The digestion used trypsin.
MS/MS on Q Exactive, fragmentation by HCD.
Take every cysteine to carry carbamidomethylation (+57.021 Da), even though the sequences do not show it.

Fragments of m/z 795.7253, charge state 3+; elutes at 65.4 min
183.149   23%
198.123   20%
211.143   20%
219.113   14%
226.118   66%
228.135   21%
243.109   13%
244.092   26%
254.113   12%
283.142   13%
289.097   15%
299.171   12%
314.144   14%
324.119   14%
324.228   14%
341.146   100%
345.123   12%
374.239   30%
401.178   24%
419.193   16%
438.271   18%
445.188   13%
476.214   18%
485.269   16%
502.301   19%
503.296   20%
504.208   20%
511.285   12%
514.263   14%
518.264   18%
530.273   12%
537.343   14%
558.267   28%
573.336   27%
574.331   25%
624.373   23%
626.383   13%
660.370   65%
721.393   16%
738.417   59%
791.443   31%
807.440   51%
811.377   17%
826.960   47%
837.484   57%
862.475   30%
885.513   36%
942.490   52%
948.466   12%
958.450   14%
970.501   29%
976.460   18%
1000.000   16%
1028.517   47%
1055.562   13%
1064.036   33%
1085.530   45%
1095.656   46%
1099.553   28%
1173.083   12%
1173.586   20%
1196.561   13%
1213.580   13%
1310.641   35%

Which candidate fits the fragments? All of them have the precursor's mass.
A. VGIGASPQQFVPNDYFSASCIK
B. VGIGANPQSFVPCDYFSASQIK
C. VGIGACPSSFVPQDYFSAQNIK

The peptide is VGIGACPSSFVPQDYFSAQNIK (C). Matched b and y ions per candidate: 1 for A, 0 for B and 11 for C.

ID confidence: 0.99
Assignments: internal PQD at 341.146; y6 at 660.370; y7 at 807.440; y9 at 1085.530; y11 at 1310.641; y3 at 374.239; y8 at 970.501; b6 at 558.267; y5 at 573.336; internal SAQN at 401.178; internal GIG at 228.135; internal PQDY at 504.208; y4 at 502.301; b10 at 976.460; internal PSSFV at 518.264; b9-H2O at 811.377; internal PSSF at 419.193; y4-NH3 at 485.269; internal GAC at 289.097; b10-H2O at 958.450; internal AQN at 314.144; y10-NH3 at 1196.561; y10 at 1213.580; internal GIGA at 299.171; internal CPS at 345.123; a10 at 948.466